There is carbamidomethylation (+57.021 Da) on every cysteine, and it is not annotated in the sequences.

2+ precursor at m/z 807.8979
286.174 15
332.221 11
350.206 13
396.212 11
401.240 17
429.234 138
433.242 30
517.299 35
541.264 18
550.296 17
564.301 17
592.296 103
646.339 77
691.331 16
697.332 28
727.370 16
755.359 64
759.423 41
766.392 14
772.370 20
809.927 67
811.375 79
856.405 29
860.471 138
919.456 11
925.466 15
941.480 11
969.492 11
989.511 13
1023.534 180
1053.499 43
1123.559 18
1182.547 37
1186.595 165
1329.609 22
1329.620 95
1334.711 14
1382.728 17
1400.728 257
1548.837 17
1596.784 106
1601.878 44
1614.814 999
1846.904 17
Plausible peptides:
- AK[+86.0368]FEELNM[+15.9949]DLFR | possible, 40%
- another sequence or form | possible, 60%
Peak labels: 286.174 is b2; 433.242 is b3; 550.296 is y4; 691.331 is b5; 697.332 is y5; 772.370 is y11++; 811.375 is y6; 1053.499 is y8; 1182.547 is y9; 1329.609 is y10

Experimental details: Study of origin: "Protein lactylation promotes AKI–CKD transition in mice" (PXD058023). The sample was obtained from Mus musculus. Sample details: material: kidney. The enzyme used for digestion was trypsin. Spectra from timsTOF Pro. The peak lists were processed by MaxQuant, which moves fragments of known charge to their 1+ m/z.